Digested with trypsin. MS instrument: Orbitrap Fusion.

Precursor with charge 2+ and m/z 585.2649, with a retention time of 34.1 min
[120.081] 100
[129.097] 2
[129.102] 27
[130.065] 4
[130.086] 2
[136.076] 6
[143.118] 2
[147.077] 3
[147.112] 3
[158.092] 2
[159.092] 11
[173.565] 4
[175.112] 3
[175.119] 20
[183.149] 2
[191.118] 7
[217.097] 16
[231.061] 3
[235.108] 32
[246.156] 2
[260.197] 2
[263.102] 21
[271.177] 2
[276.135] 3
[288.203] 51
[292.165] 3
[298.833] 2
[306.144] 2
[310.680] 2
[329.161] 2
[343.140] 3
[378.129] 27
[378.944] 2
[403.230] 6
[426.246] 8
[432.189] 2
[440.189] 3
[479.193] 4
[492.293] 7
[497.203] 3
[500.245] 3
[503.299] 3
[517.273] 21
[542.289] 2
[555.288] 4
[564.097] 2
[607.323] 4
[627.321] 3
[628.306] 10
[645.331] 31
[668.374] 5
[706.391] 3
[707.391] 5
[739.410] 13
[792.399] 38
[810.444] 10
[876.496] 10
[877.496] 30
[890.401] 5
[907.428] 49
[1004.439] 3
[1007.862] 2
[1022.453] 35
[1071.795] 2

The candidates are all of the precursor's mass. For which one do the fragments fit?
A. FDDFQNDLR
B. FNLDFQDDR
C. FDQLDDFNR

Which one? A, FDDFQNDLR.

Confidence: confident, 99%
Fragment ions: 175.119: y1, 288.203: y2, 403.230: y3, 517.273: y4, 645.331: y5, 792.399: y6, 907.428: y7, 1022.453: y8, 263.102: b2, 378.129: b3, 158.092: y1-NH3, 271.177: y2-NH3, 500.245: y4-NH3, 627.321: y5-H2O, 628.306: y5-NH3, 890.401: y7-NH3, 1004.439: y8-H2O, 235.108: a2, 231.061: internal DD, 276.135: internal FQ, 120.081: imm. F